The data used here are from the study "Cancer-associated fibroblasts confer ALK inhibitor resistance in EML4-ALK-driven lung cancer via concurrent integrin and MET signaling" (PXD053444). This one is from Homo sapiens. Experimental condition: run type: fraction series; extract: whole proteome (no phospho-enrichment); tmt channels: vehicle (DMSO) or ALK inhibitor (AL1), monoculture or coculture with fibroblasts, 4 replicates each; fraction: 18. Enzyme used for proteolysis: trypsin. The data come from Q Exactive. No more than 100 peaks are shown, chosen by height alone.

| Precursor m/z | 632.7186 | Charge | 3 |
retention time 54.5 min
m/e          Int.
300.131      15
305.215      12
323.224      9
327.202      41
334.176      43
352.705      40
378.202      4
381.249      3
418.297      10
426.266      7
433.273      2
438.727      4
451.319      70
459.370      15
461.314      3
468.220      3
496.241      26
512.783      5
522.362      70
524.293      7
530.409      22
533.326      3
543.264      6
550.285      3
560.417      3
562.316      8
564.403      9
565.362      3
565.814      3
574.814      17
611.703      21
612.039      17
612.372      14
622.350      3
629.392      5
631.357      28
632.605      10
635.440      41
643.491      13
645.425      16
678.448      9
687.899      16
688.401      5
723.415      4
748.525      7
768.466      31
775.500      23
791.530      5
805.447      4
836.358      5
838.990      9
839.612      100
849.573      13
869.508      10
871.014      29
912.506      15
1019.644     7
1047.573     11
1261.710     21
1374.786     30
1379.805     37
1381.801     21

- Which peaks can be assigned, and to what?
  y2 (522.36), y1 (451.32), y3 (635.44), b9 (1374.79), b8 (1261.71), b7^2 (574.81), b9^2 (687.90), y5 (849.57), tag ion (305.22), b6 (1047.57), y4 (748.53), b6^2 (524.29), b9^2+i (688.40), b4 (805.45), b10^2 (723.42), b8-H2O^2 (622.35), b7-H2O^2 (565.81), b1 (461.31)

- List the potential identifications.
  [TMTpro]-RNTELETLLAK[TMTpro] 98%